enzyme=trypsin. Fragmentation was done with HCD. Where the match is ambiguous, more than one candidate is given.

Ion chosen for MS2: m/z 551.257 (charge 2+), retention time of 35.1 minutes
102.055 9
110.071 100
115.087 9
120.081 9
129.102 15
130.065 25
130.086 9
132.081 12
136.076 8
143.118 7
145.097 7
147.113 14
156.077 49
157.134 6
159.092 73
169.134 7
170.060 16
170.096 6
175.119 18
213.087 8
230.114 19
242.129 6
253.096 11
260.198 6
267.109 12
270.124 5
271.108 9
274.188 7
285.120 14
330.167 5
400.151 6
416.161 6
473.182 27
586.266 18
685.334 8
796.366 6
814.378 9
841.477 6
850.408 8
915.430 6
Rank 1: WTEVIGMEH
Reliability: almost certain, 99%
Modified residues: none; Calculated monoisotopic mass: 1100.4961 Da; Matched intensity: 58%; Bond coverage: 8 of 8; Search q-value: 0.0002; Precursor neutral mass: 1100.499 Da
Fragment assignments: E immonium = 102.055; H immonium = 110.071; y1+ = 156.077; W immonium = 159.092; y2-H2O+ = 267.109; b2-H2O+ = 270.124; y2+ = 285.120; internal TEV = 330.167; y3+ = 416.161; y4+ = 473.182; y5+ = 586.266; y6+ = 685.334; y7-H2O+ = 796.366; y7+ = 814.378; y8+ = 915.430